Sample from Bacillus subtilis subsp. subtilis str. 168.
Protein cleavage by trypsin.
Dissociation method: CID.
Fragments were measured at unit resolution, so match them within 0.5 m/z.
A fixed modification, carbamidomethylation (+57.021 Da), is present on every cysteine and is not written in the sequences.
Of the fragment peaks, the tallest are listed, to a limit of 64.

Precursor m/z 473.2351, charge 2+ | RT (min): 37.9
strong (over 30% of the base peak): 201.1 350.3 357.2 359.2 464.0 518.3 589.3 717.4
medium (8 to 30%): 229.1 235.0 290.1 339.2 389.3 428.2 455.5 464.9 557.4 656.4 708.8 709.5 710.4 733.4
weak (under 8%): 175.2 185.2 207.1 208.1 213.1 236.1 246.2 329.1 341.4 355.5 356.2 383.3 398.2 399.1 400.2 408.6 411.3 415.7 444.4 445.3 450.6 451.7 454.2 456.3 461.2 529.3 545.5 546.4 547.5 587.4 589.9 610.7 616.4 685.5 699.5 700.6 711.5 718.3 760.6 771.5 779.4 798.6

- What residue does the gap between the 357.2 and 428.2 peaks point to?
  Delta = 71.0; match: alanine (A) (residue mass 71.0).

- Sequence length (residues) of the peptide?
  Peptide length = 8 residues.

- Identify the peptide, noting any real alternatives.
  DIQAEVDR
ID confidence: very strong, 99%

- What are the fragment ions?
  175.2 y1, 290.1 y2, 389.3 y3, 518.3 y4, 589.3 y5, 717.4 y6, 359.2 y6(2+), 229.1 b2, 357.2 b3, 428.2 b4, 557.4 b5, 656.4 b6, 771.5 b7, 339.2 b3-18, 411.3 b4-17, 201.1 a2, 329.1 a3, 529.3 a5, 464.0 p-18(2+), 718.3 y6 iso1

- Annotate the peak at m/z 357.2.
  m/z 357.2 is labelled b3, which refers to the first 3 residues (DIQ), charge 1+.

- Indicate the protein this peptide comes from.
  Uncharacterized protein YpjD (ypjD, P42979), residues 8 to 15.

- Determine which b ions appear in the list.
  b2, b3, b4, b5, b6 and b7.

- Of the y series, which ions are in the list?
  y1, y2, y3, y4, y5 and y6.